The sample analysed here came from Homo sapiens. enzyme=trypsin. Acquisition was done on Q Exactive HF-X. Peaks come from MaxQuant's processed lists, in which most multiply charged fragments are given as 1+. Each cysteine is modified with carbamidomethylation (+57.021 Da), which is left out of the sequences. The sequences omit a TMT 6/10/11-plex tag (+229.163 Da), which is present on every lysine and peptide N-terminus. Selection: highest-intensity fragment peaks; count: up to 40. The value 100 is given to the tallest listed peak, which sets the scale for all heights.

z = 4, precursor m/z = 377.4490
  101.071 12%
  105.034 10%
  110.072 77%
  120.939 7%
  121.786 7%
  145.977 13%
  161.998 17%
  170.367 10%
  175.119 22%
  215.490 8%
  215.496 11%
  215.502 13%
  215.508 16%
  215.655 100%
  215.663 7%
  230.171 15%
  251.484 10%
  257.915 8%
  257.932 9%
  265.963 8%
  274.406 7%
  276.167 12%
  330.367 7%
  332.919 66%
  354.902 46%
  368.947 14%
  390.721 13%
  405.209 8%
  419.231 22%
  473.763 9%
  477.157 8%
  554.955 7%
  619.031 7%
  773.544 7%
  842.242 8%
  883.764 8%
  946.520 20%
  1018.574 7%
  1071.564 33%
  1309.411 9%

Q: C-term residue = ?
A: Arginine, R.

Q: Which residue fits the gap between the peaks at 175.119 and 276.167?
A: The gap comes to 101.048. The residue that fits is threonine (T), residue mass 101.048.

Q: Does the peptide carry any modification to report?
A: No, none to report.

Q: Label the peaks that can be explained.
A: y1 at 175.119, y2 at 276.167, y3 at 405.209, b4²⁺ at 390.721, b5²⁺ at 419.231, Q immonium at 101.071, H immonium at 110.072, tag ion at 230.171

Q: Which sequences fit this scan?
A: RQEHGHQETR
Estimated confidence: secure

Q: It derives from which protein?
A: Pre-mRNA-splicing factor CWC22 homolog (CWC22, Q9HCG8), residues 748 to 757.